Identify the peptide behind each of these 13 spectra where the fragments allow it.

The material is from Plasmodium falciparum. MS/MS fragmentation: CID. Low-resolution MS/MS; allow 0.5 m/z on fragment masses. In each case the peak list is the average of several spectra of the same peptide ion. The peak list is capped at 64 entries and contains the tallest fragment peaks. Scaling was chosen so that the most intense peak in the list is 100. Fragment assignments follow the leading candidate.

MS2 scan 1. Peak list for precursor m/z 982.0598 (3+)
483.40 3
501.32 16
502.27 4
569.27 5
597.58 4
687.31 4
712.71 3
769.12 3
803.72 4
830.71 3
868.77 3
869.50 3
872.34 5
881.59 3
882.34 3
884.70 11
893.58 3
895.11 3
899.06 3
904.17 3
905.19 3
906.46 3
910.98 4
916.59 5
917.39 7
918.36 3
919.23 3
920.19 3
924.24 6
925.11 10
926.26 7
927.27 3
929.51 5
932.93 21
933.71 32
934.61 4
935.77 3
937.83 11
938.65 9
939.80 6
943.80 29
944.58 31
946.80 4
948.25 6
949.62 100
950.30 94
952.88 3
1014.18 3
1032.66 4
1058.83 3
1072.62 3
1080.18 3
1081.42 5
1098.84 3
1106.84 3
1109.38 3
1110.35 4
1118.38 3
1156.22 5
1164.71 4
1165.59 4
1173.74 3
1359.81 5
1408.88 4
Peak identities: y4 at 501.32, y6 at 687.31, y17^2+ at 1032.66, b9 at 1110.35, b20-H3PO4^2+ at 1173.74, b15-H3PO4^2+ or b22-H2O^3+ at 884.70, b15^2+ or b23^3+ at 933.71, prec-H3PO4^3+ at 949.62, y4 13C at 502.27
Peptide call: KNDNYMDDNMS[Phospho]IDDNDNYSVPKEK 85%; or KNDNYMDDNMSIDDNDNYS[Phospho]VPKEK 10%

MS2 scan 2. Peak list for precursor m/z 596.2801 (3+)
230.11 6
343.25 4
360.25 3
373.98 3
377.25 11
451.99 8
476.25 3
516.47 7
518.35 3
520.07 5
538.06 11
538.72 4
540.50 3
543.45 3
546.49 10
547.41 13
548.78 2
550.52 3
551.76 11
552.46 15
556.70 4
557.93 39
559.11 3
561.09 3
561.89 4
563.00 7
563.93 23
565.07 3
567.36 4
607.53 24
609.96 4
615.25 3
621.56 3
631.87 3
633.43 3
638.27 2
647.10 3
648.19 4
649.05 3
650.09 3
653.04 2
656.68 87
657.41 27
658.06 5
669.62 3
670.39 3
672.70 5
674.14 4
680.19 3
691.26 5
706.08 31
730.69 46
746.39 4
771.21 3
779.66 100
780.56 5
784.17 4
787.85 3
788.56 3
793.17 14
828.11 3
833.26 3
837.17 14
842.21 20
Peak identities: y4 at 518.35, y5 at 633.43, y6 at 746.39, y11^2+ at 656.68, y12^2+ at 706.08, y13^2+ at 779.66, y14^2+ at 837.17, b2 at 230.11, b3 at 377.25, b4 at 476.25, y11-H3PO4^2+ at 607.53, y13-H3PO4^2+ at 730.69
Peptide call: NDFVS[Phospho]LEGVLDKNEK 99%

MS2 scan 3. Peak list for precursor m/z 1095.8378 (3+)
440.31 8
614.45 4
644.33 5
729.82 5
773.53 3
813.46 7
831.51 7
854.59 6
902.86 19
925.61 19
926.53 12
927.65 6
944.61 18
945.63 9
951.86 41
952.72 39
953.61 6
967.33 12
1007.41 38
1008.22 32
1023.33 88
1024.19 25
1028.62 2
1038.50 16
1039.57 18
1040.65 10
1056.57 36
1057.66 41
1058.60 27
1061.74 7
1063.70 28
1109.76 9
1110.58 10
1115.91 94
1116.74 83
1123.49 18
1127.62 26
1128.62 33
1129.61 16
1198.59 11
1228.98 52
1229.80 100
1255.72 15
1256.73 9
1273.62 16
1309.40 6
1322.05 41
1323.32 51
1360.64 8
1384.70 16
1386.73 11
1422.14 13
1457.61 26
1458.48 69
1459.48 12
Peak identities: y10 at 1198.59, y13 at 1457.61, y17^2+ at 951.86, y20^2+ at 1115.91, y22^2+ at 1228.98, y23^2+ at 1322.05, y25^2+ at 1422.14, y29^3+ at 1057.66, b7 at 644.33, b10 at 1056.57, b11 at 1127.62, b12 at 1255.72, b13 at 1384.70, y18-H3PO4^2+ at 967.33, b9-H2O at 925.61, b10-H2O at 1038.50, a10 at 1028.62, y16^2+ or y17-H3PO4^2+ at 902.86, b9-H2O 13C at 926.53, b12 13C at 1256.73
Peptide call: DASVAEAWLIAQEPYLASGDFGHTVDS[Phospho]VEK 30%; or DASVAEAWLIAQEPY[Phospho]LASGDFGHTVDSVEK 25%; or DASVAEAWLIAQEPYLAS[Phospho]GDFGHTVDSVEK 20%; or DASVAEAWLIAQEPYLASGDFGHT[Phospho]VDSVEK 15%

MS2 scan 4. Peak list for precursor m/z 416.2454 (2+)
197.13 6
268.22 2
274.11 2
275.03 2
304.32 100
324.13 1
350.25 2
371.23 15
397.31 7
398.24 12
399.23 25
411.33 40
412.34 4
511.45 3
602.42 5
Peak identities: y3 at 411.33, y5^2+ at 304.32, a2 at 197.13, y3 13C at 412.34
Peptide call: Q[Gln->pyro-Glu]LPVVHR 70%

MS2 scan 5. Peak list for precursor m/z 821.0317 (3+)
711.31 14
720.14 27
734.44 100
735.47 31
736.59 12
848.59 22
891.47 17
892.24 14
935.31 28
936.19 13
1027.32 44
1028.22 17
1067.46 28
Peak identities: y7 at 734.44, y10 at 1067.46, y13^2+ at 720.14, y16^2+ at 891.47, y17^2+ at 935.31, y19-H3PO4^2+ at 1027.32, y7 13C at 735.47
Peptide call: YFS[Phospho]DSEITKENGYLGESNSIK 45%; or YFSDS[Phospho]EITKENGYLGESNSIK 30%; or YFSDSEIT[Phospho]KENGYLGESNSIK 5%; or Y[Phospho]FSDSEITKENGYLGESNSIK 5%

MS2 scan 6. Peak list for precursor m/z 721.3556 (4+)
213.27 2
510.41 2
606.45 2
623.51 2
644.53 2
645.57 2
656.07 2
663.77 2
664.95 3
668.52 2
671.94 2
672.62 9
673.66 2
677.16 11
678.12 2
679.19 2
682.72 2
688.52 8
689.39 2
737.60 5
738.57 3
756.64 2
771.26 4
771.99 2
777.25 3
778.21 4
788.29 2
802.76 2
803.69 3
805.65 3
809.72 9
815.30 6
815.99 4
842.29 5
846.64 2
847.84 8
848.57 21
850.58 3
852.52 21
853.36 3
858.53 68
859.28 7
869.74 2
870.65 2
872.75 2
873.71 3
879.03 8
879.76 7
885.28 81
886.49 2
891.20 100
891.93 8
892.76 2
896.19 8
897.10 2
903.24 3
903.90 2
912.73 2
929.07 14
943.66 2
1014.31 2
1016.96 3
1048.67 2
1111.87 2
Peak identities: y5 at 623.51, y7 at 850.58, y11^2+ at 677.16, y13^2+ at 778.21, y20^3+ at 809.72, y21^3+ at 847.84, y22^3+ at 891.20, b11^2+ at 664.95, b17^2+ at 1016.96, y14-H2O^2+ at 852.52, y22-H3PO4^3+ at 858.53, b17-H2O^3+ or b17-NH3^3+ at 672.62
Peptide call: VIEDDTDKMNS[Phospho]SDIKNFLNLLHLK 70%; or VIEDDTDKMNSS[Phospho]DIKNFLNLLHLK 25%

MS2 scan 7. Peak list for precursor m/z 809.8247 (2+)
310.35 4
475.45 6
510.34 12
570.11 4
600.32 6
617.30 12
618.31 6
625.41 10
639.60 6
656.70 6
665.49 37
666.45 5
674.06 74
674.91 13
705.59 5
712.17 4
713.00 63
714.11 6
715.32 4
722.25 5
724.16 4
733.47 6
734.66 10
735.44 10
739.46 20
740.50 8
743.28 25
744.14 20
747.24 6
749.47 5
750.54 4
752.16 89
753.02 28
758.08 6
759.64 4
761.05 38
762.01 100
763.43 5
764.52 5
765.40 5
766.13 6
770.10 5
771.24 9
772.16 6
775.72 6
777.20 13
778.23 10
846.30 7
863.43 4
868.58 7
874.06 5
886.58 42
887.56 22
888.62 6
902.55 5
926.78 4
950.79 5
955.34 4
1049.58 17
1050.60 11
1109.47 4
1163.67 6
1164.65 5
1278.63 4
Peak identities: y2 at 310.35, y4 at 510.34, y5 at 625.41, y6 at 739.46, y7 at 886.58, y8 at 1049.58, y9 at 1163.67, b5 at 570.11, b9 at 1109.47, y7-H2O at 868.58, y11-H3PO4^2+ at 674.06, b7-NH3 at 863.43, prec-H3PO4^2+ at 761.05, y6 13C at 740.50, y7 13C at 887.56, y8 13C at 1050.60, y9 13C at 1164.65
Peptide call: SSS[Phospho]NNYFNDSLYK 45%; or S[Phospho]SSNNYFNDSLYK 25%; or SS[Phospho]SNNYFNDSLYK 25%

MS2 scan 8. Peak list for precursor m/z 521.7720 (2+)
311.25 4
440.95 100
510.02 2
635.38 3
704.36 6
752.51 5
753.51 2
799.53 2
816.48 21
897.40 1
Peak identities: y7-H3PO4 at 816.48, y7-NH3 at 897.40, b3-H3PO4 at 311.25
Peptide call: KLS[Phospho]LNLM[Oxidation]K 90%

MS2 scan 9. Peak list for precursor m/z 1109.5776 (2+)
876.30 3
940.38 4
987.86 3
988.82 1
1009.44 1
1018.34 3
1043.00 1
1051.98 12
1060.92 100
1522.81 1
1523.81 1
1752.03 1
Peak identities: y16-H3PO4^2+ at 940.38, b17-H3PO4^2+ at 987.86, prec-H3PO4^2+ at 1060.92
Peptide call: IKKPNS[Phospho]KEEEEINQPVKK 60%

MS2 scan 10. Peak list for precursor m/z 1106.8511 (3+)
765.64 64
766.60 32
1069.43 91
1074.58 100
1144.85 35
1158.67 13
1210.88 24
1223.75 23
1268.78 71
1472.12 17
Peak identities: y7 at 765.64, y20^2+ at 1144.85, b20-H2O^2+ at 1210.88, b21-H2O^2+ at 1268.78, b25-NH3^2+ or b25-H2O^2+ at 1472.12, prec-H3PO4^3+ at 1074.58, y7 13C at 766.60
Peptide call: ELKSS[Phospho]QDYMNNELTYGAHNYDPIPVVLK 20%; or ELKS[Phospho]SQDYMNNELTYGAHNYDPIPVVLK 20%; or ELKSSQDY[Phospho]MNNELTYGAHNYDPIPVVLK 5%; or ELKSSQDYMNNELT[Phospho]YGAHNYDPIPVVLK 5%

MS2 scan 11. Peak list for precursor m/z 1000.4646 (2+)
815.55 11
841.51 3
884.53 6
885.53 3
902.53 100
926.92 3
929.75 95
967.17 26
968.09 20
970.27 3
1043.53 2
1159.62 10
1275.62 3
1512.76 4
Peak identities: y7 at 815.55, y10 at 1159.62, b7 at 841.51, y15-H2O^2+ at 884.53, b14-H3PO4 at 1512.76
Peptide call: TLDTS[Phospho]KDTQDINVVNEK 35%; or T[Phospho]LDTSKDTQDINVVNEK 30%; or TLDT[Phospho]SKDTQDINVVNEK 20%

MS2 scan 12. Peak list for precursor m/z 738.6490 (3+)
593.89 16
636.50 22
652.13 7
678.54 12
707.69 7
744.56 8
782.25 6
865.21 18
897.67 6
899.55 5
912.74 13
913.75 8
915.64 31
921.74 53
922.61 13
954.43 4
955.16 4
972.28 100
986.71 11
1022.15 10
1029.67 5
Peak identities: y8 at 915.64, y13^2+ at 782.25, b5 at 652.13, b9^2+ at 593.89, b11^2+ at 678.54, y8-H2O at 897.67, b15-H3PO4^2+ at 865.21, b16-H3PO4^2+ at 921.74
Peptide call: MT[Phospho]GS[Phospho]DEEFEIGDILEIKK 60%

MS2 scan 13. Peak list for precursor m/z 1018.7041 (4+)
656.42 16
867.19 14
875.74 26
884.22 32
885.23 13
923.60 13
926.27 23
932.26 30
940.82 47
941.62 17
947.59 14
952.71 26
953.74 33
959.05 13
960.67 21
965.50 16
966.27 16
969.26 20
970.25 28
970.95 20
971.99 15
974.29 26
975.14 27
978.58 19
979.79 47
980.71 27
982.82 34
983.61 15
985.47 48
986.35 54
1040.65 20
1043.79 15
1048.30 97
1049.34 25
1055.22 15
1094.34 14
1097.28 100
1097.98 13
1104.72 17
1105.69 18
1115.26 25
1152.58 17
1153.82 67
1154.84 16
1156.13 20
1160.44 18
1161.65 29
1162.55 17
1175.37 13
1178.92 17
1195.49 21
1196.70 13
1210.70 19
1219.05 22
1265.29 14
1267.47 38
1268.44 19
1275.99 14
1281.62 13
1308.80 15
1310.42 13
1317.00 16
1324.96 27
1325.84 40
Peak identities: y10 at 1161.65, y11 at 1308.80, y19^2+ at 1153.82, y20^2+ at 1210.70, y21^2+ at 1267.47, b10 at 1195.49, b16^2+ at 940.82, b15^2+ or y22^3+ at 884.22, y17^2+ or y26^3+ at 1040.65, y9 or y18-H3PO4^2+ at 1048.30, y18^2+ or b19-H3PO4^2+ at 1097.28, b21-H3PO4^2+ or y21-H3PO4^2+ at 1219.05, y22^2+ or b22^2+ at 1324.96, y10 13C at 1162.55
Peptide call: LC[Carbamidomethyl]NNINHSEIDIDNNLIMS[Phospho]DENDFINSTNEDIKK 60%; or LC[Carbamidomethyl]NNINHSEIDIDNNLIMSDENDFINS[Phospho]TNEDIKK 15%; or LC[Carbamidomethyl]NNINHSEIDIDNNLIMSDENDFINST[Phospho]NEDIKK 10%